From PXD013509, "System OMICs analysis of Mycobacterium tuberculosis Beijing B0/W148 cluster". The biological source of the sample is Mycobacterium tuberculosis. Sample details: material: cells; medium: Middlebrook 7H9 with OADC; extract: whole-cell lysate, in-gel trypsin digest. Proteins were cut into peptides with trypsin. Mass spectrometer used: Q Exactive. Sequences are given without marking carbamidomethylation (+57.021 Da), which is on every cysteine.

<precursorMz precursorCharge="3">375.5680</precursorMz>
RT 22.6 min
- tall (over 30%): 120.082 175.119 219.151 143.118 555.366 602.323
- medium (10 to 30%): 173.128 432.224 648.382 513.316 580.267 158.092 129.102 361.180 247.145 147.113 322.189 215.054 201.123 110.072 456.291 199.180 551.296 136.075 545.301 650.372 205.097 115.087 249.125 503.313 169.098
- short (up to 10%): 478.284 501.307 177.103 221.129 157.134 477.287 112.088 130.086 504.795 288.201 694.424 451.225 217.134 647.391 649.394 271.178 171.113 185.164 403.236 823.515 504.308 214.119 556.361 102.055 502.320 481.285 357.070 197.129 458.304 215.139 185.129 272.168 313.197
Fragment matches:
- y1+, 175.119
- y2+, 288.201
- y4+, 458.304
- y5+, 555.366
- y8++, 456.291
- y9++, 513.316
- b2+, 214.119
- y1-NH3+, 158.092
- y2-NH3+, 271.178
- y6-NH3+, 694.424
- y9-H2O++, 504.308
- y9-NH3++, 504.795
- b6-NH3+, 650.372
- imm(R-NH3), 112.088
Sequence: VNSIRPGLIR
Reliability: very strong, 99%
PTMs: none
Chemical formula: C49H89N17O13
Calculated monoisotopic mass: 1123.6826 Da
Error: -0.4 ppm
Backbone bonds with an ion: 6 of 9
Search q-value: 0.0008
Neutral mass: 1123.682 Da
Residues whose order the peaks leave open: S3-R5, G7-L8